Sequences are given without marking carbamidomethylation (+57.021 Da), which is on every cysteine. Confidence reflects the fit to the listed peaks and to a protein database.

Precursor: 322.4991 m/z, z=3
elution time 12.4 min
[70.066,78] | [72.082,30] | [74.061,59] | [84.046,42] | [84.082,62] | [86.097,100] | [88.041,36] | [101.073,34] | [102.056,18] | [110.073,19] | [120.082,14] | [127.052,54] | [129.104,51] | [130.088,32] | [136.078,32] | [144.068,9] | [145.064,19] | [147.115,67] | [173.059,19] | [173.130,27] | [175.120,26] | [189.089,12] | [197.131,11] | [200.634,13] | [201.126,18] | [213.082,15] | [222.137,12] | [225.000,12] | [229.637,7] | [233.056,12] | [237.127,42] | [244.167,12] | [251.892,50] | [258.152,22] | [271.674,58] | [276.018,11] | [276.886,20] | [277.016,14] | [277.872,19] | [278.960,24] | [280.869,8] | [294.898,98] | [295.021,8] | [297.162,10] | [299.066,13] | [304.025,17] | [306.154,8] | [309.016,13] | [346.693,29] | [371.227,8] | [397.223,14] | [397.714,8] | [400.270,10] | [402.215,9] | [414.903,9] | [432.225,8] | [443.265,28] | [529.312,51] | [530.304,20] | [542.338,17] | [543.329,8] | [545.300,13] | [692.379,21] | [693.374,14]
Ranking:
* GDTYERPK (firm, 99%)
Modified residues: none
Error: +14.5 ppm
From protein: Fibronectin (FN1, P02751)
Protein positions: 109-116
Species: Homo sapiens
Ion assignments:
* 70.066 = immonium P
* 74.061 = y1++
* 84.046 = immonium E-H2O
* 84.082 = immonium K-NH3
* 88.041 = immonium D
* 102.056 = immonium E
* 129.104 = y1-H2O
* 130.088 = y1-NH3
* 136.078 = immonium Y
* 145.064 = a2
* 147.115 = y1
* 173.059 = b2
* 244.167 = y2
* 346.693 = y5++
* 397.223 = y6++
* 400.270 = y3
* 529.312 = y4
* 692.379 = y5

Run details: The sample was obtained from Homo sapiens. Recorded for this sample: strain: HK-2; material: cells; treatment: sodium oxalate. The peptides come from proteins digested with trypsin. Note that the data were acquired on Q Exactive with HCD fragmentation.